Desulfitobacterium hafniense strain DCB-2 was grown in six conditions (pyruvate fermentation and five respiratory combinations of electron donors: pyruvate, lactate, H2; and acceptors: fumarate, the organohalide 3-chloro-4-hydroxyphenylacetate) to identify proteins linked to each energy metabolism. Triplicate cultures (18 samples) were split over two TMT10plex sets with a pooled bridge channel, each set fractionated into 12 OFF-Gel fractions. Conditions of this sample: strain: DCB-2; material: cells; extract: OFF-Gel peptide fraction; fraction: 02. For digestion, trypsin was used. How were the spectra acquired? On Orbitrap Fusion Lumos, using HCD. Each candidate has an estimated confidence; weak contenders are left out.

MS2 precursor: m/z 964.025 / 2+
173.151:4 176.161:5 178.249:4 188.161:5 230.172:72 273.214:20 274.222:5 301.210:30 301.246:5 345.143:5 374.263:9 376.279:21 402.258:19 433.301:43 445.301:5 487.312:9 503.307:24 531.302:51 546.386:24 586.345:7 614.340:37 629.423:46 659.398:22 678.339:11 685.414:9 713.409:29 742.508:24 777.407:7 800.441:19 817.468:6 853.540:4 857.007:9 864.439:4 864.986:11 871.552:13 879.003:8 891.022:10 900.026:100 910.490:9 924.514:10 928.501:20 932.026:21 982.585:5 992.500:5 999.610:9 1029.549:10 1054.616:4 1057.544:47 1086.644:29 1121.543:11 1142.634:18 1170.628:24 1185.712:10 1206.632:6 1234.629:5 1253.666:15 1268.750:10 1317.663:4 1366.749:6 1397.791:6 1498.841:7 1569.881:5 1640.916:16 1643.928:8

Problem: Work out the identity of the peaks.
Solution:
230.172 whole tag
531.302 b3
1057.544 b8-64
629.423 y4-64
433.301 y2
614.340 b4-64
301.210 b1
1086.644 y8-64
713.409 b5-64
503.307 a3
546.386 y3
742.508 y5-64
1170.628 b9-64
932.026 precursor-64^2
376.279 y1
273.214 a1
928.501 b7-64
402.258 b2
800.441 b6-64
871.552 y6-64
1121.543 b8
678.339 b4
1185.712 y9-64
999.610 y7-64
374.263 a2
777.407 b5
1206.632 a9
992.500 b7
345.143 int. SQE
1234.629 b9
1317.663 b10-64
864.439 b6

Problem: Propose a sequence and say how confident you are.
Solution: [TMT6plex]-ATEM[Oxidation]VSQEIM[Oxidation]LGK[TMT6plex] [firm]

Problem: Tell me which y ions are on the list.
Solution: y1, y2 and y3.